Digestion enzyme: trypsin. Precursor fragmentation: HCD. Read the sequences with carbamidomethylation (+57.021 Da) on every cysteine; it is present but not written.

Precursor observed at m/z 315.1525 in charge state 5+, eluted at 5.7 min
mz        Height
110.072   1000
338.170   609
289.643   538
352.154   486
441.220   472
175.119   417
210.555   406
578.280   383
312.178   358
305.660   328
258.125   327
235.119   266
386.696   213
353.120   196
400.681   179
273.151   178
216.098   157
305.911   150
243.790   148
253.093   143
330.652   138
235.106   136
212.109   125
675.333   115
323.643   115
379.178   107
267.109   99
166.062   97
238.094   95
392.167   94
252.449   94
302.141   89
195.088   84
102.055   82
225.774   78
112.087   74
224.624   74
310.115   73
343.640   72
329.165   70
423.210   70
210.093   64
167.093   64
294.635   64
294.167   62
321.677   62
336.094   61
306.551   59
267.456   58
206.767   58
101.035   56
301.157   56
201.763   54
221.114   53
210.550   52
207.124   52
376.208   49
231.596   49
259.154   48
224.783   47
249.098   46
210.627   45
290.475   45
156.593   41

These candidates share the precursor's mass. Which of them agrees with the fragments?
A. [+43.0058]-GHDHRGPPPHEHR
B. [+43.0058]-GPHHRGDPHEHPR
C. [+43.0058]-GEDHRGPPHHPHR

It is A, [+43.0058]-GHDHRGPPPHEHR. Compare the matched b and y ions: 19 for A, 7 for B and 4 for C.

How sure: 0.99
Peak annotations:
  101.035 b1
  102.055 imm E
  110.072 imm H
  112.087 imm R-NH3
  156.593 y2²⁺
  175.119 y1
  207.124 internal PH-CO
  212.109 y3-H2O²⁺
  216.098 b5³⁺
  221.114 y3²⁺
  235.106 b6³⁺
  235.119 internal PH
  238.094 b2
  249.098 internal HE-H2O
  253.093 internal HD
  267.109 internal HE
  267.456 b7³⁺
  289.643 y4²⁺
  294.167 y2-H2O
  312.178 y2
  323.643 b5²⁺
  329.165 y5-H2O²⁺
  338.170 y5²⁺
  343.640 b6-NH3²⁺
  352.154 b6²⁺
  353.120 b3
  386.696 y6²⁺
  392.167 b7-NH3²⁺
  400.681 b7²⁺
  423.210 y3-H2O
  441.220 y3
  578.280 y4
  675.333 y5